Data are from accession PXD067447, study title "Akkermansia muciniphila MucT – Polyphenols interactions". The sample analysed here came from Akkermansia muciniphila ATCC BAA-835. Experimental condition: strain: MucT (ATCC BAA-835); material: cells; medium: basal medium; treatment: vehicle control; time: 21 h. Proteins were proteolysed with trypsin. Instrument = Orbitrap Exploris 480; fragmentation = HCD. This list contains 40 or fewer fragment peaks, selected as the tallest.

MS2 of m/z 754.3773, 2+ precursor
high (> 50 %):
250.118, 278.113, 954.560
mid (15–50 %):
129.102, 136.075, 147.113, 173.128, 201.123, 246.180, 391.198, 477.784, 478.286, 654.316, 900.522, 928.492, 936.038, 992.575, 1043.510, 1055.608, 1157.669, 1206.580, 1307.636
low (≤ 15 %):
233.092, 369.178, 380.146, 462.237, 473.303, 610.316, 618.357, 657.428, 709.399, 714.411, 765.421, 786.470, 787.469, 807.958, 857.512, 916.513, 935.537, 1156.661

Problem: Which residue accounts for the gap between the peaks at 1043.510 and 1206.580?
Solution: The gap comes to 163.070. The residue that fits is tyrosine (Y), residue mass 163.063.

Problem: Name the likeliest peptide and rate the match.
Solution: TVTYDYFSIKDR
How sure: 0.99

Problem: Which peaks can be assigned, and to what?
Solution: y5+ = 618.357, y6+ +F = 765.421, y7+ +Y = 928.492, y8+ +D = 1043.510, y9+ +Y = 1206.580, y10+ +T = 1307.636, y10++ = 654.316, b2+ +TV = 201.123, a2+ = 173.128, internal-TYD = 380.146, immonium Y = 136.075
Probable second peptide in the scan: NYLAGKLTDKTTPAEALQVVK [z=3] - y1+ = 147.113, y2+ = 246.180, b2+ = 278.113, b3+ = 391.198, b4+ = 462.237, y6+ = 657.428, y7+ = 786.470, y8+ = 857.512, y9+ = 954.560, y10+ = 1055.608, y11+ = 1156.661